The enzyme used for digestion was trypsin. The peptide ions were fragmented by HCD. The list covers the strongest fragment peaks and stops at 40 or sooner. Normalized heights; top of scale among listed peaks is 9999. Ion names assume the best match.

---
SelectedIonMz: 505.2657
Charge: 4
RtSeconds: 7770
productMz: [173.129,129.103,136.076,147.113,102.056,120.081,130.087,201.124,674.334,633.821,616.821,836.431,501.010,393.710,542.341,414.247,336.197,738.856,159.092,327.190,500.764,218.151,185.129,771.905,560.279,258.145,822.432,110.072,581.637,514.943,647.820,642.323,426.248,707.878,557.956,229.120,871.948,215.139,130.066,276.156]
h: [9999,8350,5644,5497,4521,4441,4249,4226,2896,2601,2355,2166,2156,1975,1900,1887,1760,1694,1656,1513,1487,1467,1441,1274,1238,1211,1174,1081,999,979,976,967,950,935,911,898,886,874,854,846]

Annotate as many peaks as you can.
m/z 147.11: y(1)
m/z 276.16: y(2)
m/z 560.28: y(9)^2
m/z 616.82: y(10)^2
m/z 674.33: y(11)^2
m/z 738.86: y(12)^2
m/z 414.25: b(4)
m/z 542.34: b(5)
m/z 336.20: b(6)^2
m/z 393.71: b(7)^2
m/z 707.88: b(12)^2
m/z 771.91: b(13)^2
m/z 514.94: b(13)^3
m/z 836.43: b(14)^2
m/z 557.96: b(14)^3
m/z 871.95: b(15)^2
m/z 581.64: b(15)^3
m/z 129.10: y(1)-H2O
m/z 130.09: y(1)-NH3
m/z 258.15: y(2)-H2O
m/z 327.19: b(6)-H2O^2
m/z 500.76: prec-H2O^4
m/z 501.01: prec-NH3^4
m/z 173.13: internal LS-CO
m/z 201.12: internal LS
m/z 229.12: internal DI
m/z 102.06: E immonium

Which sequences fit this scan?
{"GRLSKEDIERMVQEAEK": 0.99}